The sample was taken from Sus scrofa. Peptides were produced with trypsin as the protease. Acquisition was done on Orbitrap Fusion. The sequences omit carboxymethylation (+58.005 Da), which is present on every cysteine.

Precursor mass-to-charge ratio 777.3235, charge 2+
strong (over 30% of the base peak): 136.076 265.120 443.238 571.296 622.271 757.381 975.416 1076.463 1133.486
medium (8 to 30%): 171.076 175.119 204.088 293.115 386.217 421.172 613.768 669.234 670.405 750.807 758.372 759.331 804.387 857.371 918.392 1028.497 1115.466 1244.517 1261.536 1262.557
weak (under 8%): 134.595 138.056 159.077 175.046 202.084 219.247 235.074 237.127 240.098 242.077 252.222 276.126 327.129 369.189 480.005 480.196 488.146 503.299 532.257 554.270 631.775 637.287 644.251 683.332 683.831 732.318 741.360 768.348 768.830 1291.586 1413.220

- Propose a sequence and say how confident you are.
  YEQGTGCWQGPNR
Estimated confidence: 0.99

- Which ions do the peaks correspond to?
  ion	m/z
y1	175.119
y3	386.217
y4	443.238
y5	571.296
y6	757.381
y7	918.392
y8	975.416
y9	1076.463
y10	1133.486
y11	1261.536
b2	293.115
b3	421.172
y3-17	369.189
y5-17	554.270
y10-18	1115.466
y11-17	1244.517
y11-18^2+	622.271
a2	265.120
int(GT)	159.077
immonium Y	136.076

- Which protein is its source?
  PRKCSH beta subunit of glucosidase II (PRKCSH, A0A8D1B299), residues 474 to 486; the same sequence is also encoded elsewhere (other genes: 1).

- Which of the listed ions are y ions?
  y1, y3, y4, y5, y6, y7, y8, y9, y10 and y11.

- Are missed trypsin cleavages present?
  No.

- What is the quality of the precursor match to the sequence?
  m/z calculated: 777.3255. Resulting error: -2.6 ppm.